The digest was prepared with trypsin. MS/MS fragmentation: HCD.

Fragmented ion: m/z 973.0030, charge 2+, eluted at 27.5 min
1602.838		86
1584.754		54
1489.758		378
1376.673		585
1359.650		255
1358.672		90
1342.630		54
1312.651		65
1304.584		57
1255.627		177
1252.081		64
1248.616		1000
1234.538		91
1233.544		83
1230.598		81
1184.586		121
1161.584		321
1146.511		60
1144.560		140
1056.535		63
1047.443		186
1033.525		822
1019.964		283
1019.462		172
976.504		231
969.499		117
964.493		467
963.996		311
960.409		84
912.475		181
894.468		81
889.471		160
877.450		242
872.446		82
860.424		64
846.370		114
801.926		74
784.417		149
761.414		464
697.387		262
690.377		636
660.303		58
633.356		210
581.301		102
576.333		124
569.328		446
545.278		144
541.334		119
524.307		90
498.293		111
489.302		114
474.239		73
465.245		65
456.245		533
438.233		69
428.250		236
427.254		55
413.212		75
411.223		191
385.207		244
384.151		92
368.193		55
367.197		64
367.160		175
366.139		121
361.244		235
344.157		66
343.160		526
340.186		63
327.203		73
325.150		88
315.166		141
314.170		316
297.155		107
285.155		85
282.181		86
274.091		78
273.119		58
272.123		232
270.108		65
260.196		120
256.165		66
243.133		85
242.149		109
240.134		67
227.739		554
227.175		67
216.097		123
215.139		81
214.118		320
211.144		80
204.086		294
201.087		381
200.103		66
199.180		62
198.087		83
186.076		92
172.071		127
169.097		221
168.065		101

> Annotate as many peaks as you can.
260.196 [y2 +LK], 361.244 [y3 +T], 489.302 [y4 +Q], 576.333 [y5 +S], 633.356 [y6 +G], 690.377 [y7 +G], 761.414 [y8 +A], 889.471 [y9 +Q], 976.504 [y10 +S], 1033.525 [y11 +G], 1161.584 [y12 +Q], 581.301 [y12(2+)], 1248.616 [y13 +S], 1376.673 [y14 +Q], 1489.758 [y15 +L], 1602.838 [y16 +L], 801.926 [y16(2+)], 214.118 [b3 +AAA], 343.160 [b4 +E], 456.245 [b5 +L], 569.328 [b6 +L], 697.387 [b7 +Q], 784.417 [b8 +S], 912.475 [b9 +Q], 969.499 [b10 +G], 1056.535 [b11 +S], 1184.586 [b12 +Q], 1255.627 [b13 +A], 1312.651 [b14 +G], 1584.754 [b17 +GSQ], 872.446 [y9-17], 1144.560 [y12-17], 1230.598 [y13-18], 1358.672 [y14-18], 1359.650 [y14-17], 325.150 [b4-18], 438.233 [b5-18], 894.468 [b9-18], 315.166 [a4], 428.250 [a5], 541.334 [a6], 963.996 [precursor-18(2+)], 964.493 [precursor-17(2+)], 198.087 [internal QS-18], 199.180 [internal LL-28], 200.103 [internal QA], 201.087 [internal AE], 215.139 [internal TL], 216.097 [internal QS], 227.175 [internal LL], 242.149 [internal LQ], 243.133 [internal EL], 272.123 [internal AAE], 273.119 [internal SQG], 314.170 [internal AEL], 344.157 [internal QSQ], 385.207 [internal AAEL], 427.254 [internal AELL]

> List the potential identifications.
AAAELLQSQGSQAGGSQTLK [confident, 99%]
Probable co-eluting peptide: GNLQPAPAQPPGDPAAQASVSNGEDAGGGAGR [z=3] - 172.071 [b2], 285.155 [b3], 413.212 [b4], 474.239 [y6], 545.278 [y7], 660.303 [y8], 846.370 [y10], 877.450 [b9], 960.409 [y11], 1047.443 [y12], 1146.511 [y13], 1233.544 [y14], 1304.584 [y15]